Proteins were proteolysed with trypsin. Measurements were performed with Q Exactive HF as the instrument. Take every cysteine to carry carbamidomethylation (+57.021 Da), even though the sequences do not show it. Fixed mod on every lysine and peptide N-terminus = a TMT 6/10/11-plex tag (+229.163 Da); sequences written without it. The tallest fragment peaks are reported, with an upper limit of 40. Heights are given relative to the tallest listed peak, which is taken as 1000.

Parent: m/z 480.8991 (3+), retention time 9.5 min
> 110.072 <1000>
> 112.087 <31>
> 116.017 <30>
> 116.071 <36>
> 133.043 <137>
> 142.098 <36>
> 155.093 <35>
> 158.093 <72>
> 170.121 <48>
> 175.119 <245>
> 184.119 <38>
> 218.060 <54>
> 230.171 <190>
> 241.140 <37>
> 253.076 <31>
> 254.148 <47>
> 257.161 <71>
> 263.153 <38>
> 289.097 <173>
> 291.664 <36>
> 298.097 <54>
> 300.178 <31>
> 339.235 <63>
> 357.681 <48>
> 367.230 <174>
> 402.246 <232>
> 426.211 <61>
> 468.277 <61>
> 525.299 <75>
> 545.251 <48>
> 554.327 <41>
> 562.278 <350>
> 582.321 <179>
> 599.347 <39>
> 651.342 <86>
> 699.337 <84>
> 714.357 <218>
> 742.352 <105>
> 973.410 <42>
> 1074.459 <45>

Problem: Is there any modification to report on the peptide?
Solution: No, none.

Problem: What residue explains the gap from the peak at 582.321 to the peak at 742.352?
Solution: The residue mass of cysteine (C) with carbamidomethylation is 160.031, which matches the gap of 160.031.

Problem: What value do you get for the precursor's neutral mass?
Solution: That works out to 1439.675 Da: (m/z − 1.00728) × 3.

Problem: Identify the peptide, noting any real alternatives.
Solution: HTGGCHCGAVR
Certainty: 0.99

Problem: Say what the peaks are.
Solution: 110.072 is immonium H | 562.278 is y5 | 175.119 is y1 | 402.246 is y4 | 714.357 is a5 | 230.171 is intact tag | 582.321 is b4 | 367.230 is b1 | 289.097 is internal CGA | 133.043 is immonium C(cam) | 742.352 is b5 | 699.337 is y6 | 525.299 is b3 | 158.093 is y1-NH3 | 257.161 is y2-NH3 | 339.235 is a1 | 468.277 is b2 | 298.097 is internal CH | 218.060 is internal GC | 545.251 is y5-NH3 | 254.148 is b3-H2O++ | 1074.459 is y10 | 973.410 is y9 | 554.327 is a4 | 263.153 is b3++ | 184.119 is b1++ | 291.664 is b4++ | 112.087 is immonium R-NH3

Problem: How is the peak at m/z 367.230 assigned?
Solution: At m/z 367.230: b1, corresponding to the first residue (H), charge 1+.